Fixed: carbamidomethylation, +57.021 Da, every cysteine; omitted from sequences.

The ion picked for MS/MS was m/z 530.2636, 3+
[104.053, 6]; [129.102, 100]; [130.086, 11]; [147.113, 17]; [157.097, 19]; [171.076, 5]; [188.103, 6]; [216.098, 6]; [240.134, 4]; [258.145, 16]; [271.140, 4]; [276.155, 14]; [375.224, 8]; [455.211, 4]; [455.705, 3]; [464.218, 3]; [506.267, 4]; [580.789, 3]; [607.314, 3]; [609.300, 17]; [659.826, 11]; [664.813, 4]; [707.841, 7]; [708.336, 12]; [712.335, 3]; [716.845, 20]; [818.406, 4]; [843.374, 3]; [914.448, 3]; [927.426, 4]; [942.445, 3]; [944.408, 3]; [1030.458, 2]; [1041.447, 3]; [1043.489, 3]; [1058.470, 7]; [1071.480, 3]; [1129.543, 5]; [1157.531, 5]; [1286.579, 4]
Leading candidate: GVNTGGREPNTMVEK - almost certain
Mods: none
Precursor mass error: +0.9 ppm
Intensity explained: 79%
Cleavages seen: 10 of 14
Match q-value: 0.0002
From protein: Transport and Golgi organization protein 1 homolog (MIA3, Q5JRA6)
Measured neutral mass: 1587.769 Da
Ion assignments: 147.113 [y1+], 276.155 [y2+], 375.224 [y3+], 506.267 [y4+], 607.314 [y5+], 818.406 [y7+], 580.789 [y10++], 609.300 [y11++], 659.826 [y12++], 716.845 [y13++], 157.097 [b2+], 271.140 [b3+], 130.086 [y1-NH3+], 258.145 [y2-H2O+], 707.841 [y13-H2O++], 708.336 [y13-NH3++], 129.102 [a2+], 188.103 [NT-CO internal], 216.098 [NT internal], 104.053 [immonium M]

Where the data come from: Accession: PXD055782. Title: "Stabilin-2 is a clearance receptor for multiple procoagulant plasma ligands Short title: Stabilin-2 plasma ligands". The sample was sourced from Homo sapiens. Proteolysis was carried out with trypsin. The measurements used Q Exactive as the mass spectrometer and HCD for fragmentation.